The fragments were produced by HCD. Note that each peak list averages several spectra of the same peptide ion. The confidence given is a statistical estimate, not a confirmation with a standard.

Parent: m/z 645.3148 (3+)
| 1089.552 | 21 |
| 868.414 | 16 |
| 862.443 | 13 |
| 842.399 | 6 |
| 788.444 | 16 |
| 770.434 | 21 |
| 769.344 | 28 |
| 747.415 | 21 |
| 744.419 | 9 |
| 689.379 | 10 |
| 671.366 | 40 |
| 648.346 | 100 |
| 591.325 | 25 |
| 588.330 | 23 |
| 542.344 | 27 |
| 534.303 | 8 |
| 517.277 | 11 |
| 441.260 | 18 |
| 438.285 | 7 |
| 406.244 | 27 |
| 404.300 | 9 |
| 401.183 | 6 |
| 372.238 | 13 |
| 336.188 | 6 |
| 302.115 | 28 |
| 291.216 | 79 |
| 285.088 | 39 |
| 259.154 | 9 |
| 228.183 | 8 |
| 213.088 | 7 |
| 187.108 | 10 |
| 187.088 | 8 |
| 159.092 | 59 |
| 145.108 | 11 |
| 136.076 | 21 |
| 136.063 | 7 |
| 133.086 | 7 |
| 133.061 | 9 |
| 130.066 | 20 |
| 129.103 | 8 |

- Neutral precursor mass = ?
  In daltons, 1932.923, from (m/z − 1.00728) × 3.

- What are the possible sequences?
  * (+144.10)-NIS(+79.97)FTVWDVGGQDK(+144.10) [high, 99%]

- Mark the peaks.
  648.346	y5
291.216	y1
159.092	immonium W
769.344	b5-H2O
302.115	internal WD
406.244	y2
591.325	y4
588.330	b4-H3PO4
747.415	y6
1089.552	b8-H3PO4
441.260	b3-H3PO4
868.414	b6-H2O
788.444	b6-H3PO4
862.443	y7
372.238	b2
145.108	tag ion
517.277	y3-NH3
689.379	b5-H3PO4
259.154	b1
534.303	y3
401.183	internal VWD

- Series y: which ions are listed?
  y1, y2, y3, y4, y5, y6 and y7.

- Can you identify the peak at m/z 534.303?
  The ion y3 gives the peak at m/z 534.303; it corresponds to the last 3 residues (QDK), charge 1+.